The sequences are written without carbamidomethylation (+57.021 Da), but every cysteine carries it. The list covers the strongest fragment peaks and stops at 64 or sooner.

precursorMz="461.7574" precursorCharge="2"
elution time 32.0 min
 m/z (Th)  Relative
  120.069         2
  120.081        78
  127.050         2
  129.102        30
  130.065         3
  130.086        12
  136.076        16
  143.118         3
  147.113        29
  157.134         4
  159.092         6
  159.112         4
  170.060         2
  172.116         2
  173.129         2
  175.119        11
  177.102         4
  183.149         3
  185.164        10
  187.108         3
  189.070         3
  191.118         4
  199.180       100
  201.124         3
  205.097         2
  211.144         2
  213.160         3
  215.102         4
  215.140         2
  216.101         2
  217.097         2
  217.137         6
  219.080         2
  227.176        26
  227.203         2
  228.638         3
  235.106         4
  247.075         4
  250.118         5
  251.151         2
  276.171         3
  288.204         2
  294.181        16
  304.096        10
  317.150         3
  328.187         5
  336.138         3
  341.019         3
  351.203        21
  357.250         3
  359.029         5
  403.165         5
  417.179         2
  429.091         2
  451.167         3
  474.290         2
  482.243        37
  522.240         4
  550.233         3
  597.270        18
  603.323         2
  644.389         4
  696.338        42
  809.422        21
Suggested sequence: ILVDMGFK (confident)
Molecular formula: C43H71N9O11S | Calculated monoisotopic mass: 921.4994 Da | Error: +0.9 ppm | Intensity explained: 79% | Measured neutral mass: 921.500 Da | Order not fixed by the main ion series: none
Peak labels:
m/z 120.081: imm(F)
m/z 129.102: y1-H2O
m/z 130.086: y1-NH3
m/z 147.113: y1
m/z 177.102: GF-CO internal
m/z 185.164: LV-CO internal
m/z 187.108: VD-CO internal
m/z 189.070: MG internal
m/z 199.180: a2
m/z 205.097: GF internal
m/z 213.160: LV internal
m/z 215.102: VD internal
m/z 219.080: DM-CO internal
m/z 227.176: b2
m/z 247.075: DM internal
m/z 276.171: y2-H2O
m/z 294.181: y2
m/z 304.096: DMG internal
m/z 328.187: LVD internal
m/z 336.138: MGF internal
m/z 351.203: y3
m/z 403.165: VDMG internal
m/z 451.167: DMGF internal
m/z 482.243: y4
m/z 597.270: y5
m/z 696.338: y6
m/z 809.422: y7

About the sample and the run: The digesting enzyme was trypsin. Note that the data were acquired on Q Exactive HF with HCD fragmentation.